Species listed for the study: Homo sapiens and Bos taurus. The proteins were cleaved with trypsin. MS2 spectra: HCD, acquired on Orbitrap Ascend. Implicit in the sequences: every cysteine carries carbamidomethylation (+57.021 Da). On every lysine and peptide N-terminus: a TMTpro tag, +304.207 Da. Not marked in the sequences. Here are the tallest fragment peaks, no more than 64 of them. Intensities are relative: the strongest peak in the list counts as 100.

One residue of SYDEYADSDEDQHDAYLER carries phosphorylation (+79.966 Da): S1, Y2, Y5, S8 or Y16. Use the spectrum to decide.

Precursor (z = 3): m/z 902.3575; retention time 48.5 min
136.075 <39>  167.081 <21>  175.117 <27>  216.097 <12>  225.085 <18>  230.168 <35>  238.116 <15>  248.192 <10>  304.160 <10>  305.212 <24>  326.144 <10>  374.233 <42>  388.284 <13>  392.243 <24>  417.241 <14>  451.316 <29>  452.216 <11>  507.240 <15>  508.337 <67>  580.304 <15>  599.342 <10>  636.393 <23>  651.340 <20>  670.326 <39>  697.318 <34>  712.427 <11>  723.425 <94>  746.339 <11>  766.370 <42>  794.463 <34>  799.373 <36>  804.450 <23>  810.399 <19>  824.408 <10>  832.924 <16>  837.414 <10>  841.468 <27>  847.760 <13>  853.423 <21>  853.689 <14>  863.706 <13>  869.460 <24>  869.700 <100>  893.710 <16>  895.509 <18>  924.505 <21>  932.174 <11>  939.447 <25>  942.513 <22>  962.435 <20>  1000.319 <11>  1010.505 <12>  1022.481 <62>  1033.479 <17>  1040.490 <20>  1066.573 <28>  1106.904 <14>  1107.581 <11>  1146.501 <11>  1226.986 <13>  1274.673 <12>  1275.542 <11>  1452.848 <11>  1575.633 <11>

Fits S8, not Y5: b5 at 962.435 and b6 at 1033.479. Modification at S8 explains b3 at 670.326, b4 at 799.373 and b5 at 962.435; modification at Y2 does not. The site that agrees with b1 at 392.243, b3 at 670.326 and b4 at 799.373 is S8 and not S1. The modification is assigned to S8: SYDEYADS(ph)DEDQHDAYLER.

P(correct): 0.99
Ion assignments:
m/z 175.117: y1
m/z 304.160: y2
m/z 417.241: y3
m/z 580.304: y4
m/z 651.340: y5
m/z 766.370: y6
m/z 452.216: y7++
m/z 1146.501: y9
m/z 1275.542: y10
m/z 392.243: b1
m/z 670.326: b3
m/z 799.373: b4
m/z 962.435: b5
m/z 1033.479: b6
m/z 507.240: y8-H2O++
m/z 869.700: prec-H3PO4+++
m/z 136.075: imm. Y
m/z 305.212: intact tag